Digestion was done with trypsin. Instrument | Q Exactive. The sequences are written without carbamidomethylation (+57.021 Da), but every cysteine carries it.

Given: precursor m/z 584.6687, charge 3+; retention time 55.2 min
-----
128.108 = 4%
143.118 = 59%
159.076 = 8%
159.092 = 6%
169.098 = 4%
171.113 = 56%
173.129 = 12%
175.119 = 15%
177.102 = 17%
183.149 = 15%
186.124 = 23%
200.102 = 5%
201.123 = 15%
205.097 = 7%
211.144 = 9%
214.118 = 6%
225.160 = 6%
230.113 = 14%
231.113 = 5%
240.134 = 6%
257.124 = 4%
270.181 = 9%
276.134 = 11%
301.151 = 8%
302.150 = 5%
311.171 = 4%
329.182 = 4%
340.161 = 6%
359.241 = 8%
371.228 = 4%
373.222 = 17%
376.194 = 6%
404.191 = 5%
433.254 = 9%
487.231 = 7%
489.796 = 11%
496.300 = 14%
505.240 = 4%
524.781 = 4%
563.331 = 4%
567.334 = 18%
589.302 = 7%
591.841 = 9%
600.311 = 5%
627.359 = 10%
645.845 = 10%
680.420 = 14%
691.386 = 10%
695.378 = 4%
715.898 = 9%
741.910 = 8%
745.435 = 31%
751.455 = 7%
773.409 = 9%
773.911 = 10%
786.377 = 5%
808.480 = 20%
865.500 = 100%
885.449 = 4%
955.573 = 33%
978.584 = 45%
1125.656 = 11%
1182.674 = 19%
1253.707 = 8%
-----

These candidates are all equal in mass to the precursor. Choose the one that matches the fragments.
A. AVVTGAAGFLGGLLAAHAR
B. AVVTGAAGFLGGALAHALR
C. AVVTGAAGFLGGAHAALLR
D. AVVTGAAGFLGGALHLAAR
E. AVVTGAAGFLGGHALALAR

The answer is B.

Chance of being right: 99%
Fragment ions: 143.12 a2, 159.08 internal-TG, 171.11 b2, 173.13 internal-VT-CO, 175.12 y1, 177.10 internal-GF-CO, 200.10 internal-GAA, 201.12 internal-VT, 205.10 internal-GF, 230.11 internal-TGA, 257.12 internal-GAAG, 270.18 b3, 276.13 internal-AGF, 301.15 internal-TGAA, 329.18 internal-VTGA, 359.24 y3, 371.23 b4, 433.25 y9^2, 489.80 y10^2, 496.30 y4, 563.33 y11^2, 567.33 y5, 591.84 y12^2, 627.36 y13^2, 680.42 y6, 691.39 y15^2, 741.91 y16^2, 751.46 y7, 808.48 y8, 865.50 y9, 978.58 y10, 1125.66 y11, 1182.67 y12, 1253.71 y13